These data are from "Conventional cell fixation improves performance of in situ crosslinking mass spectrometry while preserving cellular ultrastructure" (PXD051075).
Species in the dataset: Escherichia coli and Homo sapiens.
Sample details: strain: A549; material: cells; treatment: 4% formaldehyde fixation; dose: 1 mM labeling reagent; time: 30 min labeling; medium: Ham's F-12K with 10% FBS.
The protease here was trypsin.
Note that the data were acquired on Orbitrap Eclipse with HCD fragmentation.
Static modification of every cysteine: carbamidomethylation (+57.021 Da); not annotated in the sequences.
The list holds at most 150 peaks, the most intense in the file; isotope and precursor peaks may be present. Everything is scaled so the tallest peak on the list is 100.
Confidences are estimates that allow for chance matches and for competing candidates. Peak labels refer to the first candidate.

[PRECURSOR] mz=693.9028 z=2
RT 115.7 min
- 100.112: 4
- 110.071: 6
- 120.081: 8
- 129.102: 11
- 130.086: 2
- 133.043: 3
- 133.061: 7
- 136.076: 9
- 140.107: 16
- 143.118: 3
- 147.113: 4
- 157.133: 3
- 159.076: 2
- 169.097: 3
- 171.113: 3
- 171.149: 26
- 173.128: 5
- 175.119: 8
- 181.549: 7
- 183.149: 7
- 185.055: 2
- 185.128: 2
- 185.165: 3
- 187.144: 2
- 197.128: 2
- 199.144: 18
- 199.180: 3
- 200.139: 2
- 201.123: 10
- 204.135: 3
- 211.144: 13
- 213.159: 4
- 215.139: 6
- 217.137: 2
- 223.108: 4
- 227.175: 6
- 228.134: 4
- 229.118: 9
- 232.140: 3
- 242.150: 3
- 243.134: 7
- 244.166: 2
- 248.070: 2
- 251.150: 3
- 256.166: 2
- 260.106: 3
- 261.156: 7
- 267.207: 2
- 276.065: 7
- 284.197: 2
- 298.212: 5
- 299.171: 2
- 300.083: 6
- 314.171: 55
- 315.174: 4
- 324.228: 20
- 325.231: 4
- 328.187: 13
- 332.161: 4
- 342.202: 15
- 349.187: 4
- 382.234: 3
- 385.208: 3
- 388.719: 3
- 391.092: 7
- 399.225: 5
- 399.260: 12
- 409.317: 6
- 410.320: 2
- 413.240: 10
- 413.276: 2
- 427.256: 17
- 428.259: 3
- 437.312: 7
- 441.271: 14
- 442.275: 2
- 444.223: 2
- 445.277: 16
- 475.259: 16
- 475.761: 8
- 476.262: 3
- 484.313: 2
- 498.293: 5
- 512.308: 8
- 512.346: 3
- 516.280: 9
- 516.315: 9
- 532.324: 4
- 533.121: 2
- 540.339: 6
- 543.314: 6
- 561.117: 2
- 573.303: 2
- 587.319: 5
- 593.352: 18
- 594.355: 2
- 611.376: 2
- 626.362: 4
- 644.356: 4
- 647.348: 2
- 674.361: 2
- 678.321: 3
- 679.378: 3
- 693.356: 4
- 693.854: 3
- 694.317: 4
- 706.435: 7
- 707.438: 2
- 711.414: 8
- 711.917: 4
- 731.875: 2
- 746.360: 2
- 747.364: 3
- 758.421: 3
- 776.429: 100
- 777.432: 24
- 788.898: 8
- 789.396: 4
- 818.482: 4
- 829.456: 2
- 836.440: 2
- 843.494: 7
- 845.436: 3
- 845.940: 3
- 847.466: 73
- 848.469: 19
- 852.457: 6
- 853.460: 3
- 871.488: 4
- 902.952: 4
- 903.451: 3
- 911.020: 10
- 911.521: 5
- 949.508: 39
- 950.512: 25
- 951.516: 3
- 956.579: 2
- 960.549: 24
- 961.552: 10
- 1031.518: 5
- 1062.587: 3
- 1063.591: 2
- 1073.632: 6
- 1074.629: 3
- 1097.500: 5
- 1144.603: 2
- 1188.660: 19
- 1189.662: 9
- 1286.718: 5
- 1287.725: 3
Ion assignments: y(1) +K 147.113; y(2) +G 204.135; y(3) +G 261.156; y(4) +K(prop) 445.277; y(5) +A 516.315; y(6) +Y 679.378; y(7) +P 776.429; y(7)^2+ 388.719; y(8) +A 847.466; y(9) +L 960.549; y(10) +L 1073.632; y(11) +D 1188.660; b(2) +VV 199.144; b(3) +D 314.171; b(4) +L 427.256; b(5) +L 540.339; b(6) +A 611.376; b(8) +PY 871.488; y(1)-H2O 129.102; y(1)-NH3 130.086; a(2) 171.149; a(4) 399.260; a(5) 512.346; a(8) 843.494; LA-CO internal 157.133; AP internal 169.097; LA internal 185.128; LL-CO internal 199.180; DL-CO internal 201.123; LL internal 227.175; DL internal 229.118; K(prop)G internal 242.150; AK(prop) internal 256.166; LLA internal 298.212; K(prop)GG internal 299.171; VDL internal 328.187; APY internal 332.161; DLL internal 342.202; DLLA internal 413.240; VDLL internal 441.271; PYAK(prop) internal 516.280; PYAK(prop)G internal 573.303; immonium Y 136.076; b(3) M+1 315.174; b(4) M+1 428.259; VDLL internal M+1 442.275; y(7) M+1 777.432; y(8) M+1 848.469; y(9) M+1 961.552; y(10) M+1 1074.629; y(11) M+1 1189.662
Top hit: VVDLLAPYAK(prop)GGK (prob. 90%)
Modified residues: propionylation on K10
Chemical formula: C65H107N15O18
Backbone bonds with an ion: 11 of 12
From protein: ATP synthase F(1) complex subunit beta, mitochondrial (ATP5F1B, P06576)
Organism: Homo sapiens
Observed mass: 1385.791 Da
Order not shown by the fragments: none